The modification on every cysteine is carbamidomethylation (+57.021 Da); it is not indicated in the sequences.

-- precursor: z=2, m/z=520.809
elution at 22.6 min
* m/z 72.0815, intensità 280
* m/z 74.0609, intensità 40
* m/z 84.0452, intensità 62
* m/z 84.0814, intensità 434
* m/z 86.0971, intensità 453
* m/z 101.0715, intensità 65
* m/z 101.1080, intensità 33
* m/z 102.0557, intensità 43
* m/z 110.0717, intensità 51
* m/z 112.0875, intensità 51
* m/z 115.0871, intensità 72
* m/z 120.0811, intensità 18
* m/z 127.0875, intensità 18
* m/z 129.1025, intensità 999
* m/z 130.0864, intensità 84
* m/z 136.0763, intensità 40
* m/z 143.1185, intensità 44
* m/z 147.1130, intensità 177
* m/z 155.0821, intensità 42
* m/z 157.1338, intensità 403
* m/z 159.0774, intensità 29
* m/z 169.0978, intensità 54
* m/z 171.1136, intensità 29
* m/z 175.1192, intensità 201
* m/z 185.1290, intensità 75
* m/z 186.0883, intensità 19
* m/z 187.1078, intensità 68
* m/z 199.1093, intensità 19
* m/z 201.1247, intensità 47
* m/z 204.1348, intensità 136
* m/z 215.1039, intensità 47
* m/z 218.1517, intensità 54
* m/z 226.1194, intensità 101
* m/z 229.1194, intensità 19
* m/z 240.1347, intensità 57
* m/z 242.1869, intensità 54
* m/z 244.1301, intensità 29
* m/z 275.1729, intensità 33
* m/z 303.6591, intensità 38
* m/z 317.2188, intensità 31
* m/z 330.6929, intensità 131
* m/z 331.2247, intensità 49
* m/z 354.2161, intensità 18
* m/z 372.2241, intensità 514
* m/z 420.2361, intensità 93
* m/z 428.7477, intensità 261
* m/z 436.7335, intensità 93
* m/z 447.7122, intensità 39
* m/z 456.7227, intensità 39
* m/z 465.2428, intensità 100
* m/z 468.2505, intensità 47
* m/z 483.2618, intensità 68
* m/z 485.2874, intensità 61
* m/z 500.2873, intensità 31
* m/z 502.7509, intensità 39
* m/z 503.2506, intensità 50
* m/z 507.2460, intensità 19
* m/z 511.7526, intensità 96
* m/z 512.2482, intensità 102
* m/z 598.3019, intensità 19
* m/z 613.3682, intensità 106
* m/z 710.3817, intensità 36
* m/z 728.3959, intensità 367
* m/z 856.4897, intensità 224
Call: ALKDLPQGAK, probability 80% or ALKDLQPGAK, probability 20%
Measured neutral mass: 1039.603 Da
Peak annotations under the best match: y(1)-H2O = 129.1025, L/I immonium = 86.0971, K-NH3 immonium = 84.0814, a(2) = 157.1338, y(7) = 728.3959, y(8)^2+ = 428.7477, y(8) = 856.4897, y(1) = 147.1130, y(6) = 613.3682, y(8)-NH3^2+ = 420.2361, y(1)-NH3 = 130.0864, b(2) = 185.1290, y(5)-NH3 = 483.2618, Q immonium = 101.0715, Q-NH3 immonium = 84.0452, y(9)^2+ = 485.2874, y(2) = 218.1517, y(2)-NH3 = 201.1247, y(7)-H2O = 710.3817, y(3) = 275.1729, K immonium = 101.1080, y(5) = 500.2873

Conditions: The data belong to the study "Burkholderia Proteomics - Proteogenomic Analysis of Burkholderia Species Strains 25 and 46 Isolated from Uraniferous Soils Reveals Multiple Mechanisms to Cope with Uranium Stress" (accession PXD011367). Sample origin: Burkholderia sp. H5.7(2011). Sample conditions: strain: SRS-46; genome: SAMN08567954; material: cells; treatment: uranyl nitrate; dose: 1000 µM uranium; time: 1 day; medium: 4 M medium with 0.04% yeast extract. Proteins were proteolysed with trypsin. Which instrument? Q Exactive.